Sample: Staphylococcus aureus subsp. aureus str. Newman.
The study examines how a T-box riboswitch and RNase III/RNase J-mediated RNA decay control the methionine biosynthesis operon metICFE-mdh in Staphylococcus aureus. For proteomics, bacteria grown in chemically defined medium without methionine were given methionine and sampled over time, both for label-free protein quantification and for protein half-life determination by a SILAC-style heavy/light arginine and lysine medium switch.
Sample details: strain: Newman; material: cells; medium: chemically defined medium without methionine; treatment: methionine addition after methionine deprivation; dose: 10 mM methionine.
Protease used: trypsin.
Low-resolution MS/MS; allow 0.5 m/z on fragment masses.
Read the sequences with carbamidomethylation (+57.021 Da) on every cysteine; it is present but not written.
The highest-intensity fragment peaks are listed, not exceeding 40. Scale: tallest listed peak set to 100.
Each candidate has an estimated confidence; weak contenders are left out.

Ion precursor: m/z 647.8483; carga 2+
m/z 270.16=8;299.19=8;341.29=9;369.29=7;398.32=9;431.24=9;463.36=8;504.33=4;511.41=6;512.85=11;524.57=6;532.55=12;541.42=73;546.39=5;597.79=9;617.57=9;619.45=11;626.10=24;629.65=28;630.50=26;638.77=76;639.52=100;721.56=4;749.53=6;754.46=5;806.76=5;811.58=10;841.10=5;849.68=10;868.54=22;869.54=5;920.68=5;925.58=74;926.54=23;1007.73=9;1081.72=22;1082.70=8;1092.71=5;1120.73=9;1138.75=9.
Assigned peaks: 754.46 -> y5, 541.42 -> b5, 1120.73 -> b9, 398.32 -> a4, 638.77 -> precursor-H2O^2+
Putative IDs: {"LAQLDERFFR": "highly likely, 90%"}
PTMs: none
Chemical formula: C59H91N17O16
Theoretical neutral mass: 1293.6830 Da
Matched intensity: 25%
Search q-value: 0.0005
Source protein: DNA-binding response regulator (CV021_00645, A0A7Z1N9J3)
Taxon: Staphylococcus aureus
Measured neutral mass: 1293.682 Da